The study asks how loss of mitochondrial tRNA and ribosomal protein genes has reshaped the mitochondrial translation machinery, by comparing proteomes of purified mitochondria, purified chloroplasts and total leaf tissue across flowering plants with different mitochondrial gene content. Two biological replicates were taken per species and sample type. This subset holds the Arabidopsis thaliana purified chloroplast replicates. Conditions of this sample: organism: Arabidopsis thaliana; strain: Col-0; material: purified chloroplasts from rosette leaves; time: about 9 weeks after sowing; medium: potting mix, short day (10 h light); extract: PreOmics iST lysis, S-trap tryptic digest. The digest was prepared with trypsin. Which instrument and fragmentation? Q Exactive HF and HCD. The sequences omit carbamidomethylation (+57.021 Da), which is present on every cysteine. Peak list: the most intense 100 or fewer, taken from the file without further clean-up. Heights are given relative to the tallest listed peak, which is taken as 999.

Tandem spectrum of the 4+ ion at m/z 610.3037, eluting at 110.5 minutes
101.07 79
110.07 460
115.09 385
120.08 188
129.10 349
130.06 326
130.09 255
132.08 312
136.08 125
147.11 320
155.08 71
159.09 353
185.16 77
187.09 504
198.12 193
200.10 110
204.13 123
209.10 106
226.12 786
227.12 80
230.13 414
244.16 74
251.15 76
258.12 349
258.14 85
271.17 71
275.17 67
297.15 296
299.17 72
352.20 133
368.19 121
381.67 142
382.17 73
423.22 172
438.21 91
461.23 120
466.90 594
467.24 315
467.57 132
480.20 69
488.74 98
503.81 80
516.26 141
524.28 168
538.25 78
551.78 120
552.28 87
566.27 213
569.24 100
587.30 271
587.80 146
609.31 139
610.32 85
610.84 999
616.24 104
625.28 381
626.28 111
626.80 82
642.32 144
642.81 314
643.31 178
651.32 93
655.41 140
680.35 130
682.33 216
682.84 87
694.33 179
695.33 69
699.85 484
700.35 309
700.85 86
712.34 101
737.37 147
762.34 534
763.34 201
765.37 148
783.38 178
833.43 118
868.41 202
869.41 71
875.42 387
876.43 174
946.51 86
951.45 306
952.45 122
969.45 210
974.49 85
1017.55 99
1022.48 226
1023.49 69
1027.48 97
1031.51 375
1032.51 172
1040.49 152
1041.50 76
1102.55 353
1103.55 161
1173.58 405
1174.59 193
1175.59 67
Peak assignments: {"226.12": "int(PQ)", "466.90": "y13(3+)", "762.34": "y6", "699.85": "y13(2+)", "110.07": "immonium H", "230.13": "a2", "1173.58": "y11", "875.42": "y7", "625.28": "y5", "1031.51": "y9", "159.09": "immonium W", "1102.55": "y10", "258.12": "b2", "129.10": "y1-H2O", "147.11": "y1", "467.24": "y13(3+) iso1", "642.81": "y12-NH3(2+)", "700.35": "y13(2+) iso1", "951.45": "b9-H2O", "297.15": "int(APQ)", "587.30": "y11(2+)", "130.09": "y1-NH3", "1022.48": "b10-H2O", "969.45": "b9", "868.41": "b8", "763.34": "y6 iso1", "1174.59": "y11 iso1", "198.12": "int(PQ-CO)", "120.08": "immonium F", "643.31": "y12-NH3(2+) iso1", "876.43": "y7 iso1", "423.22": "y3", "1032.51": "y9 iso1", "524.28": "int(PQAAGV)", "1103.55": "y10 iso1", "1040.49": "b10", "737.37": "b7", "587.80": "y11(2+) iso1", "642.32": "y12-H2O(2+)", "381.67": "y6(2+)", "516.26": "y9(2+)", "352.20": "int(TIH)", "467.57": "y13(3+) iso2", "680.35": "b6", "952.45": "b9-H2O iso1", "368.19": "y10(3+)", "551.78": "y10(2+)", "626.28": "y5 iso1", "200.10": "int(QA)", "209.10": "int(HA)", "651.32": "y12(2+)", "438.21": "y7(2+)", "552.28": "y10(2+) iso1", "700.85": "y13(2+) iso2", "974.49": "y8", "258.14": "y2-H2O", "227.12": "int(PQ) iso1", "101.07": "immonium Q", "538.25": "y4", "251.15": "int(IH)", "1041.50": "b10 iso1", "382.17": "y6(2+) iso1", "299.17": "int(AAGV)", "869.41": "b8 iso1", "1023.49": "b10-H2O iso1", "1175.59": "y11 iso2"}
Peptide call: AWTIHAGMTAPQAAGVIHSDFEK (99%)
Mods: none; Chemical formula: C109H164N30O32S; Theoretical neutral mass: 2437.1849 Da; Matched intensity: 71%; Backbone bonds with an ion: 17 of 22; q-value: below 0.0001; Measured neutral mass: 2437.186 Da; Order taken from the database: A1-W2, T3-A6, F21-E22